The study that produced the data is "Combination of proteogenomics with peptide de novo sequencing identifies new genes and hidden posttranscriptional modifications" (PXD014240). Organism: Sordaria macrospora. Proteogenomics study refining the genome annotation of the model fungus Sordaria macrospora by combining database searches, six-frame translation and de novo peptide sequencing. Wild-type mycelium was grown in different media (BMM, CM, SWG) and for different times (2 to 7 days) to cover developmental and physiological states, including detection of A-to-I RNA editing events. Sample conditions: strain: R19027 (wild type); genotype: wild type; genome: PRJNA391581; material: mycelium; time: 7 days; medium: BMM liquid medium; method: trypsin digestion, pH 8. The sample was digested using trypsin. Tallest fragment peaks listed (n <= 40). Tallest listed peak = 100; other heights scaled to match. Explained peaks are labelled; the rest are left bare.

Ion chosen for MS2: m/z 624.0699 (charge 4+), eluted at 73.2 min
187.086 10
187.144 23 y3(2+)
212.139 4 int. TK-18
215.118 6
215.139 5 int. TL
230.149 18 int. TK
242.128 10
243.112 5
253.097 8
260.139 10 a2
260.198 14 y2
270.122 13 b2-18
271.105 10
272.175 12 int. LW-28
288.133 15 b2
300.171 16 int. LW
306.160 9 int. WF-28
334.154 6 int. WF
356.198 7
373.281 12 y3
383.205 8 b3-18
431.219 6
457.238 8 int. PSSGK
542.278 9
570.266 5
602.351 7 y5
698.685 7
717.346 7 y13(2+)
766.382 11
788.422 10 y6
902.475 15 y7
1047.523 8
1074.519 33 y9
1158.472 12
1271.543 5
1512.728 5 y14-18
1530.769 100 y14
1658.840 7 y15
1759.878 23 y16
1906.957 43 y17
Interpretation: WTLWFTKPSSGKGDNWNDLLK
Chance of being right: 99%
Other contenders: none in contention
PTMs: none | Precursor error: +0.7 ppm | Bonds covered: 12 of 20 | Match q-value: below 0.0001 | From protein: Uncharacterized protein (SMACR_04973, A0A8S8ZAG3) | Taxon: Sordaria macrospora | Order taken from the database: W1-T2, L3-W4, S9-K12, G13-D14, N17-D18, L20-K21